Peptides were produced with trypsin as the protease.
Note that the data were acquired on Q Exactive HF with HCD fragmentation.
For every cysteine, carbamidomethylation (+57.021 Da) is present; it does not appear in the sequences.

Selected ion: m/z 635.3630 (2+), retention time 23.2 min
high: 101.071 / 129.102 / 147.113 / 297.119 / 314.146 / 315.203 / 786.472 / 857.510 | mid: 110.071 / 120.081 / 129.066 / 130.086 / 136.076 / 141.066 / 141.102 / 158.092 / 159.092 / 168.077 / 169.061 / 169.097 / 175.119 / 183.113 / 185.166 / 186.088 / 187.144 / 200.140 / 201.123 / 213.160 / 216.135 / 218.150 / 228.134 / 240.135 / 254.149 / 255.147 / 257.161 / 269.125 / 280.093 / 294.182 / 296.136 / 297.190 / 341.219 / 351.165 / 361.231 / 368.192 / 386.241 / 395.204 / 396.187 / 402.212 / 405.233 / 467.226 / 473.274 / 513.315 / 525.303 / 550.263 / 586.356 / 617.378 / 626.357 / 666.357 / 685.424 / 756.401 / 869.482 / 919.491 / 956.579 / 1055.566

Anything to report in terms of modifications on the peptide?
No.

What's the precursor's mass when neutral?
First m/z − 1.00728, then × 2: 1268.711 Da.

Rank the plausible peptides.
QGQVATVLSAPAK
Chance of being right: 99%

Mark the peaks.
a1 = 101.071 | y1-H2O = 129.102 | y1-NH3 = 130.086 | internal-AP-CO = 141.102 | y1 = 147.113 | a2 = 158.092 | b2-H2O = 168.077 | b2-NH3 = 169.061 | internal-AP = 169.097 | internal-VL-CO = 185.166 | b2 = 186.088 | y2-H2O = 200.140 | y2-NH3 = 201.123 | internal-VL = 213.160 | y2 = 218.150 | internal-QV = 228.134 | internal-APA = 240.135 | b3-H2O = 296.136 | b3-NH3 = 297.119 | y3-H2O = 297.190 | b3 = 314.146 | y3 = 315.203 | y4 = 386.241 | b4-H2O = 395.204 | b4-NH3 = 396.187 | b5-NH3 = 467.226 | y5 = 473.274 | y6 = 586.356 | precursor-H2O^2+ = 626.357 | b7-H2O = 666.357 | y7 = 685.424 | y8 = 786.472 | y9 = 857.510 | y10 = 956.579

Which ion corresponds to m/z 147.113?
The ion y1 gives the peak at m/z 147.113; it corresponds to the last residue (K), charge 1+.